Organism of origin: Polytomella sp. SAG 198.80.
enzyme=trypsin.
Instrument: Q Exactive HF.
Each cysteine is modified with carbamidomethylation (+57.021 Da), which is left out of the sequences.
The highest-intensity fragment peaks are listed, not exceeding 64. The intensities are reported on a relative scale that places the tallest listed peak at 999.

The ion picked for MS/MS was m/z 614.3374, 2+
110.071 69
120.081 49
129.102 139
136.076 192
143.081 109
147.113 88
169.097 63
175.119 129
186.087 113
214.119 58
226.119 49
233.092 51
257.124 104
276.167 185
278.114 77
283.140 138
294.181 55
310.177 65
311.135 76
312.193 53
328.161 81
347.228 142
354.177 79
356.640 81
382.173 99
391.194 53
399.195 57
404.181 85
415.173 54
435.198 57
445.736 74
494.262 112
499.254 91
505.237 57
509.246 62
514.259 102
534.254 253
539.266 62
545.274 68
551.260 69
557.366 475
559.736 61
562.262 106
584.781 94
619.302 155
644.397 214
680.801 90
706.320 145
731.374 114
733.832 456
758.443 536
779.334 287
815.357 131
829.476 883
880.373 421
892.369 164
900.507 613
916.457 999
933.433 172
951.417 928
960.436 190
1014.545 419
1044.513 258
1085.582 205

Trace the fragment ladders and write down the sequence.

In neutral form, the 2+ precursor at m/z 614.3374 has a mass of 1226.660 Da.

Stepping through the y ions from the C-terminus, beginning from water plus a proton (19.018):
y1 147.113: +128.095 = K
y3 347.228: +200.115 = tentatively L/I + S, or T + V, order unknown
y5 557.366: +210.138 = tentatively L/I + P, order unknown
y6 644.397: +87.031 = S
y7 758.443: +114.046 = N
y8 829.476: +71.033 = A
y9 900.507: +71.031 = A
y10 1014.545: +114.038 = N
y11 1085.582: +71.037 = A
From: last y ion; to: whole peptide (MH+); difference: 142.09 = maybe A + A

b series (read from the N-terminus; start 1.007, a proton):
b2 143.081: +142.074 = maybe A + A
b3 214.119: +71.038 = A
b4 328.161: +114.042 = N
b5 399.195: +71.034 = A

Together the steps give [gap 142.074]ANAANS[gap 210.138][gap 200.115]K, with each open stretch written as its mass.

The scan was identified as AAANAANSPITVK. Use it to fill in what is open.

- AA: calculated 142.074, observed 142.074
- PI: calculated 210.137, observed 210.138
- TV: calculated 200.116, observed 200.115
Total: 1226.662 Da calculated, 1226.660 Da from the precursor.

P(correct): 0.99
Fragment matches:
147.113,y1
347.228,y3
557.366,y5
644.397,y6
758.443,y7
829.476,y8
900.507,y9
1014.545,y10
1085.582,y11
143.081,b2
214.119,b3
328.161,b4
399.195,b5
129.102,y1-H2O
311.135,b4-NH3
382.173,b5-NH3
257.124,internal AAN
294.181,internal PIT-H2O
312.193,internal PIT